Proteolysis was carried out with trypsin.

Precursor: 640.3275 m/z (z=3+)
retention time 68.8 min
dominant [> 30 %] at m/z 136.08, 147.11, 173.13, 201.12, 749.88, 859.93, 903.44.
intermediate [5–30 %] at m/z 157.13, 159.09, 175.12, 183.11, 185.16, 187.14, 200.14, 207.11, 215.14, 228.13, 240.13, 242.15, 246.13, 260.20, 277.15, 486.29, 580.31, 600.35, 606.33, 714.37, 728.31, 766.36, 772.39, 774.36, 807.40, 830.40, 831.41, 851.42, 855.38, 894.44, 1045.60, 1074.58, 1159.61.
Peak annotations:
147.11: y1
260.20: y2
486.29: y4
606.33: y10++
714.37: y12++
749.88: y13++
831.41: y14++
859.93: y15++
903.44: y16++
201.12: b2
830.40: b15++
851.42: y15-NH3++
894.44: y16-H2O++
183.11: b2-H2O
240.13: b3-H2O
173.13: a2
136.08: imm Y
Possible identities:
- ISGYATDHGFDRIPELK (confidence 99%)
Elemental formula: C86H131N23O27 | Monoisotopic mass: 1917.9585 Da | Precursor error: +1.1 ppm | Matched intensity: 60% | Backbone bonds with an ion: 9 of 16 | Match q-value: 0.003 | Precursor neutral mass: 1917.961 Da